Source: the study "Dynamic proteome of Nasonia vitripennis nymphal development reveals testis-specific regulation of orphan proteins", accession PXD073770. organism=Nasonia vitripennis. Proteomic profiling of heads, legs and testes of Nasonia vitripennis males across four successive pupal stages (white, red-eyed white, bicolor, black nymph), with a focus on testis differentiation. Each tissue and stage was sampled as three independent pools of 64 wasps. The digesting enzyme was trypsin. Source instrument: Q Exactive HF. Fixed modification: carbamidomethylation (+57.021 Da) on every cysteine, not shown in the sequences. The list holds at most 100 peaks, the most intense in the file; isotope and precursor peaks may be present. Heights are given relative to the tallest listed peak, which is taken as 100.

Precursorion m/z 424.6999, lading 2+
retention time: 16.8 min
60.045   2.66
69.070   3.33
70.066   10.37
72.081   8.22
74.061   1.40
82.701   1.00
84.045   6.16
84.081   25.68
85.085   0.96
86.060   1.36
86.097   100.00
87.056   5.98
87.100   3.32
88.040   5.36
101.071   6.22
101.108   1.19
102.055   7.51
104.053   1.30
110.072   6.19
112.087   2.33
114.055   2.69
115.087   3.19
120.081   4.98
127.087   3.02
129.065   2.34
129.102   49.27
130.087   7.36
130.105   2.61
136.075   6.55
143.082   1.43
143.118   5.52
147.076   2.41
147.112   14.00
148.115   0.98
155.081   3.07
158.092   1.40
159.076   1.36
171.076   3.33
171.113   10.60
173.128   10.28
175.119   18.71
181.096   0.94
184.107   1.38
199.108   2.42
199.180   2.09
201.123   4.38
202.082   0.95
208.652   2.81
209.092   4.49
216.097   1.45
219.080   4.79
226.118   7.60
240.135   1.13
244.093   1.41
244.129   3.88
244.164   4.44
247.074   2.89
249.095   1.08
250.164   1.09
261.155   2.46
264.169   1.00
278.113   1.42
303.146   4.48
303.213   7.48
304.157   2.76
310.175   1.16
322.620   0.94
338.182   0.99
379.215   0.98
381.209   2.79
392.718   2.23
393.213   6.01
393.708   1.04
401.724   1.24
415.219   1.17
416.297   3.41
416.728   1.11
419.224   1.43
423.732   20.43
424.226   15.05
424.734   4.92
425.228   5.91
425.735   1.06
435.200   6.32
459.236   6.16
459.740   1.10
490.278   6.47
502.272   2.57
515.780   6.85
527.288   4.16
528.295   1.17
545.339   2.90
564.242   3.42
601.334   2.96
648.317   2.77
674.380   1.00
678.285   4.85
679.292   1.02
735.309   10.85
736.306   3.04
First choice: IGNEMER
Conf.: near certain, 99%
PTMs: none
Share of listed intensity explained: 35%
Cleavages seen: 6 of 6
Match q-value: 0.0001
Fragment matches: 175.12 y1, 304.16 y2, 435.20 y3, 564.24 y4, 678.29 y5, 735.31 y6, 171.11 b2, 158.09 y1-NH3, 143.12 a2, 84.05 imm E-H2O, 86.10 imm L/I, 87.06 imm N, 102.06 imm E, 104.05 imm M, 112.09 imm R-NH3, 87.10 imm L/I 13C, 679.29 y5 13C, 736.31 y6 13C